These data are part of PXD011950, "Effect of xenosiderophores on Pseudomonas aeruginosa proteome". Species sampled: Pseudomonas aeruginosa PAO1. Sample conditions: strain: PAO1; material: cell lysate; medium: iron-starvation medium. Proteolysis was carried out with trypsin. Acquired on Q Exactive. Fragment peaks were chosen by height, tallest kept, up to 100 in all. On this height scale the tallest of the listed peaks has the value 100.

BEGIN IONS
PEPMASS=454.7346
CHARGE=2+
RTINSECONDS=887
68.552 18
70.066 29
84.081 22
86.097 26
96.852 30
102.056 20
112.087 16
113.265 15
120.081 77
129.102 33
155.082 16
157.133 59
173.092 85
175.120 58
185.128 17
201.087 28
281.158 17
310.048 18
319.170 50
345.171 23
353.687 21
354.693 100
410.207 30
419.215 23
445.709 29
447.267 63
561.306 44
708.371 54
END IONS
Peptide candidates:
  AEFNKSGR, probability 99%
Formula: C38H61N13O13
Error: +3.8 ppm
Matched intensity: 67%
Bond coverage: 6 of 7
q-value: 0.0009
Source protein: Elongation factor P (efp, Q9HZZ2)
Residues: 25-32
Species: Pseudomonas aeruginosa
Observed mass: 907.455 Da
Order not fixed by the main ion series: S6-G7
What each peak is:
354.693  y6 2+
173.092  a2
120.081  imm. F
447.267  y4
175.120  y1
708.371  y6
319.170  y3
561.306  y5
410.207  y7-H2O 2+
201.087  b2
419.215  y7 2+
84.081  imm. K-NH3
102.056  imm. E
281.158  y5 2+
112.087  imm. R-NH3